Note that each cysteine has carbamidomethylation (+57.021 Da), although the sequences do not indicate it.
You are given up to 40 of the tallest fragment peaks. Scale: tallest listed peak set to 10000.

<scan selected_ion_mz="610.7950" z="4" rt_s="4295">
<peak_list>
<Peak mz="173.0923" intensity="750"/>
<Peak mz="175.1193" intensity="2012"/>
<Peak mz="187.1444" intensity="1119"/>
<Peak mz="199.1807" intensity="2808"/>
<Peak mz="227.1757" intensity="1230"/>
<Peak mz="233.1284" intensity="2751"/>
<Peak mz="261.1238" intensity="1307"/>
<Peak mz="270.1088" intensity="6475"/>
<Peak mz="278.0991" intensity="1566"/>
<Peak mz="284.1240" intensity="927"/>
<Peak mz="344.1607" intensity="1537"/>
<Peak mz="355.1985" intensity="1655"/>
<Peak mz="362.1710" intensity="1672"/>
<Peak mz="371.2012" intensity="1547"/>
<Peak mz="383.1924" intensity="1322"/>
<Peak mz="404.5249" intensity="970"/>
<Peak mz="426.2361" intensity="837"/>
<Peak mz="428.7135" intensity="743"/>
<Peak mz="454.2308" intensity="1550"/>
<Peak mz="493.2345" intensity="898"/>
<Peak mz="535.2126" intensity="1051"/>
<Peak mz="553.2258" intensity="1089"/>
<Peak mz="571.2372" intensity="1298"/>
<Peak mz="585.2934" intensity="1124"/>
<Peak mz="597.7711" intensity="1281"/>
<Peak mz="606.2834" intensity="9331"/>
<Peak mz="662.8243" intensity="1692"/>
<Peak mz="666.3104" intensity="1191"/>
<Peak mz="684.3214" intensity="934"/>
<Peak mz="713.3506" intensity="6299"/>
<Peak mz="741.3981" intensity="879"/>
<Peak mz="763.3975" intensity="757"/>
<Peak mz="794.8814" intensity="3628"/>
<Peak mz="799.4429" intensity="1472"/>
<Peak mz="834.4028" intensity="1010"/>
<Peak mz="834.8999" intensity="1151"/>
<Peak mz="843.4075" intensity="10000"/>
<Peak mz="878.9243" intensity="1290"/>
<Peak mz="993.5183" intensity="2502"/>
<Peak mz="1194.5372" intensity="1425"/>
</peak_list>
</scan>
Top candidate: EATPGDIAPYTIPEEDRHCIR
Reliability: high
PTMs: only the fixed ones | Formula: C104H162N30O36S | Share of listed intensity explained: 82% | Cleavages seen: 12 of 20 | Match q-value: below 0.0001 | Species: Mus musculus | Observed mass: 2439.151 Da
What each peak is:
m/z 173.09: a2
m/z 175.12: y1
m/z 233.13: int(PY-CO)
m/z 261.12: int(PY)
m/z 270.11: int(PGD)
m/z 284.12: b3-H2O
m/z 344.16: int(PYT-H2O)
m/z 362.17: int(PYT)
m/z 371.20: y5^2
m/z 383.19: int(PGDI)
m/z 404.52: y9^3
m/z 428.71: y6^2
m/z 454.23: int(PGDIA)
m/z 493.23: y7^2
m/z 553.23: b6-H2O
m/z 571.24: b6
m/z 585.29: y4
m/z 597.77: y9-NH3^2
m/z 606.28: y9^2
m/z 662.82: y10^2
m/z 666.31: b7-H2O
m/z 684.32: b7
m/z 713.35: y11^2
m/z 741.40: y5
m/z 794.88: y12^2
m/z 834.40: b9-H2O
m/z 834.90: y13-NH3^2
m/z 843.41: y13^2
m/z 878.92: y14^2
m/z 1194.54: y9-NH3

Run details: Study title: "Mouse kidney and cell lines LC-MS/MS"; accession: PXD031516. Source organism: Mus musculus. Sample conditions: genotype: wild type. Proteolysis: trypsin. Fragmentation = HCD.